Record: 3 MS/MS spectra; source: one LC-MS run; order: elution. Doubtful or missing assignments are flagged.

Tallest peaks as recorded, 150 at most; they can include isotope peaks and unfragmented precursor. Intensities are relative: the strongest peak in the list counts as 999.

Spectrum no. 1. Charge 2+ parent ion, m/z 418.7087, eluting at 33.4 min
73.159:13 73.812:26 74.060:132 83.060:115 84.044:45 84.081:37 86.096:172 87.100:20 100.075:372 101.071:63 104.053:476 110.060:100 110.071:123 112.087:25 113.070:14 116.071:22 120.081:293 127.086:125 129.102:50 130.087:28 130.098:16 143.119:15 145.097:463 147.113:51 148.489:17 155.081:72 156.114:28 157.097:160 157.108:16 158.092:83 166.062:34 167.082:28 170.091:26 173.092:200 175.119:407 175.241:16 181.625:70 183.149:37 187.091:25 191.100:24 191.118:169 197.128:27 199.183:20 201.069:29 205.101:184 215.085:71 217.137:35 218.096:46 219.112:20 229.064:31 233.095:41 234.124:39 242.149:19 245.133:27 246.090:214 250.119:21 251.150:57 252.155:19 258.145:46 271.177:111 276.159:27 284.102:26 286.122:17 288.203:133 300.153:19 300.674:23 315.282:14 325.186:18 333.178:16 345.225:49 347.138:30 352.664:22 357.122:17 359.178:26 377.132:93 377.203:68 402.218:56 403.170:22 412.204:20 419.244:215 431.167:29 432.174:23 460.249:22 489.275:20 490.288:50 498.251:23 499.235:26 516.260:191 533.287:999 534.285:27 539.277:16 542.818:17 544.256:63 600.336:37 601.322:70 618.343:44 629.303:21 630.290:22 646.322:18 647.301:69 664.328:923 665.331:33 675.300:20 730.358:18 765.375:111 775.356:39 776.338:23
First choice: ATMNMLR, probability 85%
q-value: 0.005; Taxon: Arabidopsis thaliana; Measured neutral mass: 835.403 Da
Labelled peaks:
175.119  y1
288.203  y2
533.287  y4
664.328  y5
765.375  y6
173.092  b2
157.108  y1-18
158.092  y1-17
271.177  y2-17
402.218  y3-17
516.260  y4-17
647.301  y5-17
155.081  b2-18
286.122  b3-18
145.097  a2
205.101  int. TM-28
215.085  int. TM-18
217.137  int. ML-28
218.096  int. MN-28
233.095  int. TM
245.133  int. ML
246.090  int. MN
347.138  int. TMN
377.132  int. MNM
74.060  Imm-T
86.096  Imm-L/I
104.053  Imm-M
112.087  Imm-R-17
87.100  Imm-L/I isotope
665.331  y5 isotope

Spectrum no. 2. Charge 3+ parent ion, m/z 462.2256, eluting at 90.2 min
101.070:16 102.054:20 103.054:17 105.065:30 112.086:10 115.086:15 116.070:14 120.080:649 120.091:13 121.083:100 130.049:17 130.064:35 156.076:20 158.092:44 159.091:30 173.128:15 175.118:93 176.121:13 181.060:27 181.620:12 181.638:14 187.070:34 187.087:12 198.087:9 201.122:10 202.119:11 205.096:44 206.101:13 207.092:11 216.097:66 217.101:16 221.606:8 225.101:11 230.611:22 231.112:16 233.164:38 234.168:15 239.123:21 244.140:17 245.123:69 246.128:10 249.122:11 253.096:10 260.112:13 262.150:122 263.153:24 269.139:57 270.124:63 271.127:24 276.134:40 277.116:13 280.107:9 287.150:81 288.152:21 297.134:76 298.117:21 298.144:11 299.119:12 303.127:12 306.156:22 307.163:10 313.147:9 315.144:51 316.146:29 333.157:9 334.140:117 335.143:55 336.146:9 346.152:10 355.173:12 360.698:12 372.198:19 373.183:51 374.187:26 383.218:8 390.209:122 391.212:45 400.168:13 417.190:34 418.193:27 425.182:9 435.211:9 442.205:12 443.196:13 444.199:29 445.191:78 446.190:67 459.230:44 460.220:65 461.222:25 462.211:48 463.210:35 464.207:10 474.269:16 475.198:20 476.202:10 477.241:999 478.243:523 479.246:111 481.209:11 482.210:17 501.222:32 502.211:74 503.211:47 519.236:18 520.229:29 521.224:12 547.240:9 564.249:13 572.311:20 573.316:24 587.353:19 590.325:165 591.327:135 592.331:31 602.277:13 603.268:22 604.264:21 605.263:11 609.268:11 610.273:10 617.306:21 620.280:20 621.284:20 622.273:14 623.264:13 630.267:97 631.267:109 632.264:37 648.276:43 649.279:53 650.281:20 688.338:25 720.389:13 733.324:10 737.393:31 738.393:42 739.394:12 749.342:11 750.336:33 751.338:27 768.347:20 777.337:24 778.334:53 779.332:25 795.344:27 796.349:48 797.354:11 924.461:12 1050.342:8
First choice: unknown
Measured neutral mass: 1383.655 Da

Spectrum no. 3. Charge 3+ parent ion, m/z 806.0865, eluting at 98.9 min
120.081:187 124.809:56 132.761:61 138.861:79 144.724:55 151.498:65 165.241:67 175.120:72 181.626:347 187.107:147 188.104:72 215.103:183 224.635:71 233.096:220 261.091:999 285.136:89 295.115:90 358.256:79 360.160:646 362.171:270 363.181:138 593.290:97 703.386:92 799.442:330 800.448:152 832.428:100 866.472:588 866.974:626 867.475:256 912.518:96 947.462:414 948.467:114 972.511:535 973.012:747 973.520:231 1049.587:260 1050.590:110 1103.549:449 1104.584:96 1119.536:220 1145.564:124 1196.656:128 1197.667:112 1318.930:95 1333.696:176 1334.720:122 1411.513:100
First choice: MEVIPDPTTVHFHLPNNLSVR, probability 99%
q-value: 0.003; Measured neutral mass: 2415.238 Da
Labelled peaks:
175.120  y1
799.442  y7
912.518  y8
1049.587  y9
1196.656  y10
866.472  y15^2
972.511  y17^2
261.091  b2
360.160  b3
233.096  a2
187.107  int. SV
285.136  int. HF
120.081  Imm-F
800.448  y7 isotope
866.974  y15^2 isotope
867.475  y15^2 2nd isotope
973.012  y17^2 isotope
973.520  y17^2 2nd isotope
1050.590  y9 isotope
1197.667  y10 isotope

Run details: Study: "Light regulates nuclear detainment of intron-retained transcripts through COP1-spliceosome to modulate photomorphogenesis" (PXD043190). The specimen is from Arabidopsis thaliana. Sample conditions: genotype: DCS3 overexpression (HA tag); treatment: immunoprecipitation bait DCS3 (HA tag). Protein cleavage by trypsin. Run on Orbitrap Fusion, fragmented with HCD.